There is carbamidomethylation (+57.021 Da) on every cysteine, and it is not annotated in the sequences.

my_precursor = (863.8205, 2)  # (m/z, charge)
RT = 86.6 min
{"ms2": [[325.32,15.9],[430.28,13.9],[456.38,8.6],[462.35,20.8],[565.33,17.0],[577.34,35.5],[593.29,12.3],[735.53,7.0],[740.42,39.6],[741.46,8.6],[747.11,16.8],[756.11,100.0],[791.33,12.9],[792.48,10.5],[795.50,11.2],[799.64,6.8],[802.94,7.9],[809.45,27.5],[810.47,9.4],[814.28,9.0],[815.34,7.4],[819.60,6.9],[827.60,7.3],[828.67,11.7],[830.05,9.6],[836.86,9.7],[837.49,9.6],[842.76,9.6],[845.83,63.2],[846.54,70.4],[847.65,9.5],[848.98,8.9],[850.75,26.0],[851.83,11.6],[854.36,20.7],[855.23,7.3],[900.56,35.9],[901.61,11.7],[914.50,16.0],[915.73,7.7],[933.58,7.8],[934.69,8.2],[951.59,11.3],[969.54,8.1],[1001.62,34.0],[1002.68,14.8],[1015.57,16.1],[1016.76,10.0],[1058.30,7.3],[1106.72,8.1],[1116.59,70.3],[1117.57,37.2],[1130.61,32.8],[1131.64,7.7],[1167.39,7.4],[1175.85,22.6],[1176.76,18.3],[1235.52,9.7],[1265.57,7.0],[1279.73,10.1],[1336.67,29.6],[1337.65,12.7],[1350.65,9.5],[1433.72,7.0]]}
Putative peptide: E[+14.0157]SCGYDTCYDWEK [fair]
Precursor neutral mass: 1725.626 Da
Peak labels: 430.28 b4-18, 462.35 y3, 577.34 y4, 593.29 b5-18, 740.42 y5, 741.46 y5 iso1, 809.45 b7-18, 810.47 b7-18 iso1, 827.60 b7, 900.56 y6, 901.61 y6 iso1, 969.54 b8-18, 1001.62 y7, 1002.68 y7 iso1, 1116.59 y8, 1117.57 y8 iso1, 1265.57 b10, 1279.73 y9, 1336.67 y10, 1337.65 y10 iso1, 1433.72 b11-18

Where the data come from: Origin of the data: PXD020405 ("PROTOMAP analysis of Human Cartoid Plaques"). The material is from Homo sapiens. Sample details: material: carotid atherosclerotic plaque tissue; clinical group: carotid atherosclerosis; method: SDS-PAGE in-gel tryptic digest, label-free LC-MS/MS; fraction: gel band 6. The protease here was trypsin. Fragmentation: CID. Low-resolution MS/MS; allow 0.5 m/z on fragment masses.